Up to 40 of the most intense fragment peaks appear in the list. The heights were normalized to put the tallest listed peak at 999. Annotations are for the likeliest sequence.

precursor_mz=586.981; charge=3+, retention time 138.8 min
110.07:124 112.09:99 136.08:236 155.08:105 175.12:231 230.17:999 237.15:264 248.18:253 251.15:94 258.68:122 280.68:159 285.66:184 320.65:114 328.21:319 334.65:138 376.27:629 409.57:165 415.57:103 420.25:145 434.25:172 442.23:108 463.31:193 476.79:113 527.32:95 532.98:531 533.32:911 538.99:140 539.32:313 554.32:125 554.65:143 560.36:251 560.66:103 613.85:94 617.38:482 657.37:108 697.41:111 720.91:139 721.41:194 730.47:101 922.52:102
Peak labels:
mz,ion
376.27,y1
463.31,y2
560.36,y3
280.68,y3^2+
617.38,y4
730.47,y5
237.15,b2^2+
328.21,b4-H3PO4^2+
554.32,parent-H3PO4^3+
112.09,Imm-R-NH3
230.17,tag ion
554.65,parent-H3PO4^3+ 13C
Best match: [TMT6plex]-SRLS[Phospho]M[Oxidation]ELGPSK[TMT6plex] (confidence 0.95)
Explained intensity: 42% | Bond coverage: 6 of 10 | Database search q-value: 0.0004 | From protein: Cyclic nucleotide-binding domain-containing protein (CHLRE_10g450100v5, A0A2K3DB39) | Location: 1082-1092 | Protein's organism: Chlamydomonas reinhardtii | Precursor neutral mass: 1757.921 Da | Residues the ladder does not order: S1-R2, L3-E6

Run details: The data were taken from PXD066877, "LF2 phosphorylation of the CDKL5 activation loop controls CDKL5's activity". The sample was sourced from Chlamydomonas reinhardtii. The study asks how the kinase CDKL5 (LF5) is activated by LF2 and how its loss changes cilia in Chlamydomonas. Purified flagella from wild type and lf5 mutant cells, along with CDKL5 mutant and rescued strains, were compared by TMT-labelled proteomics and phosphoproteomics. Each run holds a TMT mix of several strains. Sample conditions: method: TMT 6-plex, Q Exactive Plus. The protease used was trypsin. The technique used to fragment the peptides was HCD.